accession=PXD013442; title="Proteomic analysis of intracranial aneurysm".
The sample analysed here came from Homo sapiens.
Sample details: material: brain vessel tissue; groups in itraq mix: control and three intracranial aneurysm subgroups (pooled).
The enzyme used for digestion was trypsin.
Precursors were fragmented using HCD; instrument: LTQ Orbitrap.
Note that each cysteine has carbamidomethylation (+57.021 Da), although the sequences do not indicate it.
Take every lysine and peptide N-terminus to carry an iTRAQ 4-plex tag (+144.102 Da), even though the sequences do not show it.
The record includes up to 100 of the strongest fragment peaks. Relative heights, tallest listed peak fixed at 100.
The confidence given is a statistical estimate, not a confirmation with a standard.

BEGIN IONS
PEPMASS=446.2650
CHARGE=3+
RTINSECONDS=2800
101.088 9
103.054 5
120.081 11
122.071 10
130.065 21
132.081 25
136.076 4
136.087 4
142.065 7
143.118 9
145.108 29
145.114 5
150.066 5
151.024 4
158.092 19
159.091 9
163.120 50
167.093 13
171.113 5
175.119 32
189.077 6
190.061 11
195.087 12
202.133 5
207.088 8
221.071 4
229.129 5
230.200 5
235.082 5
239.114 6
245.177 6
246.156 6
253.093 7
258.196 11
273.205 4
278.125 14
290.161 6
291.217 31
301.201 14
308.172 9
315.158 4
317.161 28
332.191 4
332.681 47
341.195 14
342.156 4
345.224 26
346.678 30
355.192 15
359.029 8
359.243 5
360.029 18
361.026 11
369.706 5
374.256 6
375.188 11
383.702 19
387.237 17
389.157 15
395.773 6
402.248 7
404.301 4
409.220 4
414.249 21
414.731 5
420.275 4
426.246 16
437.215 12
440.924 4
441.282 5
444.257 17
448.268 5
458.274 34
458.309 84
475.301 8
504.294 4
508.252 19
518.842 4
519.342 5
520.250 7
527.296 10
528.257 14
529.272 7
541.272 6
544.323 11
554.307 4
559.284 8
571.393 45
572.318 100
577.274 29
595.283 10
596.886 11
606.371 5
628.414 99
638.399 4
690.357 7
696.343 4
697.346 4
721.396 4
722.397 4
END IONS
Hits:
1. LEANHGLLVAR: 99%
Molecular formula: C56[13C]3H101N18[15N]O16
Theoretical neutral mass: 1335.7745 Da
Share of listed intensity explained: 47%
Protein: Caveolae-associated protein 3 (CAVIN3, Q969G5)
Observed mass: 1335.773 Da
Fragment matches: GL-CO internal (143.12), tag ion (145.11), y1-NH3 (158.09), HG-CO internal (167.09), GL internal (171.11), y1 (175.12), HG internal (195.09), y2-NH3 (229.13), a1 (230.20), y2 (246.16), b1 (258.20), HGL internal (308.17), y3 (345.22), b5-NH3²⁺ (346.68), b5²⁺ (355.19), a2 (359.24), b6-NH3²⁺ (375.19), b6²⁺ (383.70), b2 (387.24), y4-NH3 (441.28), b3 (458.27), y4 (458.31), a4 (544.32), b4-H2O (554.31), y5 (571.39), b4 (572.32), y6 (628.41)